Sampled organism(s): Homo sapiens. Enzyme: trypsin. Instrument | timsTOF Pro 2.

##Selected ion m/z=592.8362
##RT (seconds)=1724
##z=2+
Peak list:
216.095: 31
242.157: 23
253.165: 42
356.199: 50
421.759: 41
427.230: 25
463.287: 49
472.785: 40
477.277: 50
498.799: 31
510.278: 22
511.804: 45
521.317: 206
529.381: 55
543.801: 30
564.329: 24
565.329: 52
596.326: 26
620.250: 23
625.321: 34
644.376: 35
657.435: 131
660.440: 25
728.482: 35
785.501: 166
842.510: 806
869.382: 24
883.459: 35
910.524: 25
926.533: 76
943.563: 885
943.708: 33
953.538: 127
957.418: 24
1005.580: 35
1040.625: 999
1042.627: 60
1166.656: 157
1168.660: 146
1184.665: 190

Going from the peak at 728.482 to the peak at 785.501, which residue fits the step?
Here the gap is 57.019, a match for glycine (G) with its residue mass of 57.021.

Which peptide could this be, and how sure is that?
GSPTGGAQLLKR (prob. 0.99)

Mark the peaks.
[(421.759, "y(8) 2+"), (463.287, "y(9)-H2O 2+"), (511.804, "y(10)-H2O 2+"), (529.381, "y(4)"), (564.329, "y(11) 2+"), (657.435, "y(5)"), (728.482, "y(6)"), (785.501, "y(7)"), (842.510, "y(8)"), (926.533, "y(9)-NH3"), (943.563, "y(9)"), (1040.625, "y(10)"), (1184.665, "prec")]

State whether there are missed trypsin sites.
Yes; the enzyme missed 1, after K11.

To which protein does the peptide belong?
Ribosomal RNA processing protein 1 homolog B (RRP1B, Q14684), residues 512 to 523.

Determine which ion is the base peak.
Ion y(10) is the peak at m/z 1040.625: the last 10 residues (PTGGAQLLKR), charge 1+.